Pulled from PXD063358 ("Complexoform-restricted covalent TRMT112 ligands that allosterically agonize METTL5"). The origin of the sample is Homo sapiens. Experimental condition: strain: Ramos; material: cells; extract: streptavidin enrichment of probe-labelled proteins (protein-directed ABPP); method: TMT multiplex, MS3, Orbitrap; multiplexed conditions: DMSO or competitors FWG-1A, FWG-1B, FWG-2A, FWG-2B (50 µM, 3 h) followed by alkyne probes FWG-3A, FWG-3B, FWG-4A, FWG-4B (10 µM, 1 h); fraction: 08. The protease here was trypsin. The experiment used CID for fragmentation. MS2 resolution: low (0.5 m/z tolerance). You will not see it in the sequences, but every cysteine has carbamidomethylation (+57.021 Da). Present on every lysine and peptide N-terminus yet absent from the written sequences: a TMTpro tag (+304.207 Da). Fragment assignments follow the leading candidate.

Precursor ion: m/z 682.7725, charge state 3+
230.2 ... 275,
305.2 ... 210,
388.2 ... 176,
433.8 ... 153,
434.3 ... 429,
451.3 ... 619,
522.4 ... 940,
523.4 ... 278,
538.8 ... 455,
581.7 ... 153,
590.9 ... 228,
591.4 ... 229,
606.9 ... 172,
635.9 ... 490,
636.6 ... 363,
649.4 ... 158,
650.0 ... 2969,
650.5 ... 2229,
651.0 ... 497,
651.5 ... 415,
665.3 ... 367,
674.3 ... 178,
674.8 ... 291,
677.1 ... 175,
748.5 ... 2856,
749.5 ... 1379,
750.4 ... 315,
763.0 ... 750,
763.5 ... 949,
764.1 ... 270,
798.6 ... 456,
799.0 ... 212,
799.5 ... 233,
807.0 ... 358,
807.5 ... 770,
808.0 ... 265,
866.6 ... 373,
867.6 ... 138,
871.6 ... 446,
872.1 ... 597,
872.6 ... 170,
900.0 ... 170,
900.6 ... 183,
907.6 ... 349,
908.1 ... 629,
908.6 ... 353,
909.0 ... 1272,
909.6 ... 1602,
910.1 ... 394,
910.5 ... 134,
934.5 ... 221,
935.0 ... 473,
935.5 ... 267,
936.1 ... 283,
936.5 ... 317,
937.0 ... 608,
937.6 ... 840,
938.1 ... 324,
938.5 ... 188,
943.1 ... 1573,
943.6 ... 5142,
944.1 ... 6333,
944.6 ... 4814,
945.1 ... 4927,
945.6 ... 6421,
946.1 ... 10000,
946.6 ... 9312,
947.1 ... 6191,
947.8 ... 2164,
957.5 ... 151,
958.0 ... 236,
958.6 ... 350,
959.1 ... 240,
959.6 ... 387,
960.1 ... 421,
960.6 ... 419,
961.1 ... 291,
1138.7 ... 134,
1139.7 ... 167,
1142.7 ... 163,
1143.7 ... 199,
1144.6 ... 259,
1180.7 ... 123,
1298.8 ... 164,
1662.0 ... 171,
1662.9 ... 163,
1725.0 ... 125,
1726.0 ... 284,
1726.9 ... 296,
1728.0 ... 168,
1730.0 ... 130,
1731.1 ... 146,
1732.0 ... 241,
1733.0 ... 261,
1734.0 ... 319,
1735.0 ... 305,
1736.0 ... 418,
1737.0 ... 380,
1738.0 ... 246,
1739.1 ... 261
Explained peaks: b3++ 650.0 | y4+ 748.5 | y4+ M+1 749.5 | b5++ 763.5 | y2+ 522.4 | y1+ 451.3 | b2+ 866.6 | y6++ 807.0 | y2+ M+1 523.4 | y5++ 590.9 | b2+ M+1 867.6 | y5+ 1180.7
Suggested sequence: EKKPEAK - 0.90
Elemental formula: C68[13C]28H164N14[15N]8O24
Precursor mass error: -1.7 ppm
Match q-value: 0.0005
Protein match: Large ribosomal subunit protein eL6 (RPL6, Q02878)
Position in protein: 13-19